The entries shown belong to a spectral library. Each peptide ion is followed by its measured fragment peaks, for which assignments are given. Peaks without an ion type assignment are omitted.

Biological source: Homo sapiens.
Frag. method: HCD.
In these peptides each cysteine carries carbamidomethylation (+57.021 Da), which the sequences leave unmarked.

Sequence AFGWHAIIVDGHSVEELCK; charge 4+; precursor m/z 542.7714
	102.055 -- 4 "E immonium"
	110.072 -- 39 "H immonium"
	120.081 -- 100 "F immonium"
	129.102 -- 13 "y1-H2O"
	130.086 -- 9 "y1-NH3"
	133.043 -- 7 "C(cam) immonium"
	147.113 -- 16 "y1"
	157.133 -- 4 "int AI-CO"
	159.092 -- 7 "W immonium"
	185.128 -- 4 "int AI"
	191.118 -- 59 "a2"
	195.088 -- 6 "int GH"
	209.103 -- 8 "int HA"
	219.113 -- 12 "b2"
	307.144 -- 16 "y2"
	322.186 -- 4 "int HAI"
	381.167 -- 16 "int GWH"
	420.229 -- 6 "y3"
	452.204 -- 11 "int GWHA"
	501.240 -- 5 "y8 2+"
	529.750 -- 11 "y9 2+"
	549.270 -- 5 "y4"
	569.623 -- 15 "y15 3+"
	587.264 -- 7 "y10 2+"
	599.270 -- 4 "b5"
	636.800 -- 9 "y11 2+"
	650.657 -- 17 "y17 3+"
	678.316 -- 6 "y5"
	693.339 -- 11 "y12 2+"
	699.680 -- 6 "y18 3+"
	749.881 -- 8 "y13 2+"
	777.378 -- 9 "y6"
	785.402 -- 12 "y14 2+"
	853.932 -- 5 "y15 2+"
	854.432 -- 6 "y15 2+ iso1"
	864.413 -- 19 "y7"
	1058.503 -- 4 "y9"
	1173.511 -- 5 "y10"
Confidence: 99%

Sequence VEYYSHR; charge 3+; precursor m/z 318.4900
	110.073 -- 6 "H immonium"
	112.088 -- 1 "R-NH3 immonium"
	136.077 -- 100 "Y immonium"
	156.594 -- 3 "y2 2+"
	158.094 -- 3 "y1-NH3"
	175.121 -- 29 "y1"
	200.111 -- 4 "y3 2+"
	201.125 -- 20 "a2"
	225.101 -- 5 "int SH"
	229.121 -- 7 "b2"
	265.121 -- 30 "int EY-CO"
	272.637 -- 1 "y4-H2O 2+"
	275.105 -- 4 "int EY-H2O"
	281.643 -- 13 "y4 2+"
	293.116 -- 4 "int EY"
	295.153 -- 3 "y2-NH3"
	299.142 -- 21 "int YY-CO"
	312.181 -- 18 "y2"
	327.137 -- 2 "int YY"
	354.662 -- 4 "y5-NH3 2+"
	363.176 -- 8 "y5 2+"
	381.202 -- 6 "y3-H2O"
	382.189 -- 2 "y3-NH3"
	399.214 -- 83 "y3"
	418.691 -- 28 "y6-H2O 2+"
	544.270 -- 5 "y4-H2O"
	545.257 -- 5 "y4-NH3"
	562.279 -- 70 "y4"
	725.341 -- 5 "y5"
Confidence: 99%